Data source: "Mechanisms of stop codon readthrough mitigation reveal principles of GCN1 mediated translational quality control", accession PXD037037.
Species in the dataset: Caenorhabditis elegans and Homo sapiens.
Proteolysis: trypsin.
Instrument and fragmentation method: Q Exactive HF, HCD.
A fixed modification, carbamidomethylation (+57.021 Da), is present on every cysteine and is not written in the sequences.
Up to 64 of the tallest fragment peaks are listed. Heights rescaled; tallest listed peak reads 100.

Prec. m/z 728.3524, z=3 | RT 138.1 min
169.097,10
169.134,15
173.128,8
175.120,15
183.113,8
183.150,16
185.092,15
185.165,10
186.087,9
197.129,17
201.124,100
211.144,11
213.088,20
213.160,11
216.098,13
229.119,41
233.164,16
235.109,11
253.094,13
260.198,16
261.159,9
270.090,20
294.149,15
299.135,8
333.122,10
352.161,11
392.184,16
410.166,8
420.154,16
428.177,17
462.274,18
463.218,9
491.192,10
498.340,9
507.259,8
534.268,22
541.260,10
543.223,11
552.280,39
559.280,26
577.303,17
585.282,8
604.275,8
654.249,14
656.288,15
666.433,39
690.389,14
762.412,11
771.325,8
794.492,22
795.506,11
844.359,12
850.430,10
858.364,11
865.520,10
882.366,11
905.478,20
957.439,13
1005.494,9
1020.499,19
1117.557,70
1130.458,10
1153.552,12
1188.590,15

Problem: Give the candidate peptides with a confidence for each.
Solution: DLYASM[Oxidation]GQIAPDSQIDAMIK
Confidence: 99%

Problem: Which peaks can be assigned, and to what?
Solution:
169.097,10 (?)
169.134,15 (?)
173.128,8 (?)
175.120,15 (?)
183.113,8 (?)
183.150,16 (?)
185.092,15 (?)
185.165,10 (?)
186.087,9 (?)
197.129,17 (?)
201.124,100 (a2)
211.144,11 (?)
213.088,20 (?)
213.160,11 (?)
216.098,13 (?)
229.119,41 (b2)
233.164,16 (?)
235.109,11 (?)
253.094,13 (?)
260.198,16 (y2)
261.159,9 (?)
270.090,20 (?)
294.149,15 (?)
299.135,8 (?)
333.122,10 (internal-M[Oxidation]GQ)
352.161,11 (?)
392.184,16 (b3)
410.166,8 (?)
420.154,16 (internal-SM[Oxidation]GQ)
428.177,17 (internal-PDSQ)
462.274,18 (y4)
463.218,9 (b4)
491.192,10 (?)
498.340,9 (?)
507.259,8 (?)
534.268,22 (?)
541.260,10 (internal-PDSQI)
543.223,11 (?)
552.280,39 (?)
559.280,26 (y10 2+)
577.303,17 (y5)
585.282,8 (?)
604.275,8 (?)
654.249,14 (?)
656.288,15 (internal-PDSQID)
666.433,39 (?)
690.389,14 (y6)
762.412,11 (?)
771.325,8 (?)
794.492,22 (?)
795.506,11 (?)
844.359,12 (?)
850.430,10 (?)
858.364,11 (?)
865.520,10 (?)
882.366,11 (b8)
905.478,20 (y8)
957.439,13 (?)
1005.494,9 (?)
1020.499,19 (y9)
1117.557,70 (y10)
1130.458,10 (?)
1153.552,12 (?)
1188.590,15 (y11)

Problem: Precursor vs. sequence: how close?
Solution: Theoretical m/z 728.3501; mass error +3.1 ppm.

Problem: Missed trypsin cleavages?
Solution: None.